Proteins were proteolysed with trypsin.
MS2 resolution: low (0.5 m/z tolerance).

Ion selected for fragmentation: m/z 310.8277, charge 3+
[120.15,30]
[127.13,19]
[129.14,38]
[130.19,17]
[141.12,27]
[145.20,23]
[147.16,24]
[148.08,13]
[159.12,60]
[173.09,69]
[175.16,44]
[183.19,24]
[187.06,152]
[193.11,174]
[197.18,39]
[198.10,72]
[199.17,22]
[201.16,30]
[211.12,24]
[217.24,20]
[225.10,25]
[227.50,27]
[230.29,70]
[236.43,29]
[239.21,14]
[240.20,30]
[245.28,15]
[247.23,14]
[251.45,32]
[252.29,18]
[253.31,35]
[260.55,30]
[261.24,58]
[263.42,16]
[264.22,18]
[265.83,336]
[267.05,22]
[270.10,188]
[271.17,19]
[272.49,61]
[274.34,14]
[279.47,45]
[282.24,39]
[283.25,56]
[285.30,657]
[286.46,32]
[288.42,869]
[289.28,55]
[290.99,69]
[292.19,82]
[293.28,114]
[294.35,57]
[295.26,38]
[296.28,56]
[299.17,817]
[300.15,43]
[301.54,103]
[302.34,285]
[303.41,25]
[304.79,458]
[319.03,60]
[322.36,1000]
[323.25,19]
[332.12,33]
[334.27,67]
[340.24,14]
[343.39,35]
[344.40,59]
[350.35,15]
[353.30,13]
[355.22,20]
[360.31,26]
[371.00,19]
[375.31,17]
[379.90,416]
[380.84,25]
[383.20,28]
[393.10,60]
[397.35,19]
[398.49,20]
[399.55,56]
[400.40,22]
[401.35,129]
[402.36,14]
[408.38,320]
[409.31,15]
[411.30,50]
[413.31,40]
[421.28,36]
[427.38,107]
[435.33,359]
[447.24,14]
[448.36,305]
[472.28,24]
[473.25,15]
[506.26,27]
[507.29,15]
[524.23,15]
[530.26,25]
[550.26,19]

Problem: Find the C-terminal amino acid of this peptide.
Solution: Lysine, K.

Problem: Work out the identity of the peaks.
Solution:
  147.16 y1 +K
  265.83 y4++ +HFV
  322.36 y5++ +I
  379.90 y6++ +D
  408.38 y7++ +G
  288.42 b3 +DGD
  401.35 b4 +I
  270.10 b5++ or b3-H2O
  402.36 b4 13C

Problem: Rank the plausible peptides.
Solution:
1. DGDIHFVK (confidence 0.99)

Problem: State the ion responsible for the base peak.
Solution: Peak m/z 322.36 -> y5++: the last 5 residues (IHFVK), charge 2+.

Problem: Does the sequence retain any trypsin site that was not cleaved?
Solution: No.

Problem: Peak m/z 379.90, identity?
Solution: The ion observed at m/z 379.90 is y6++. It represents the last 6 residues (DIHFVK), charge 2+.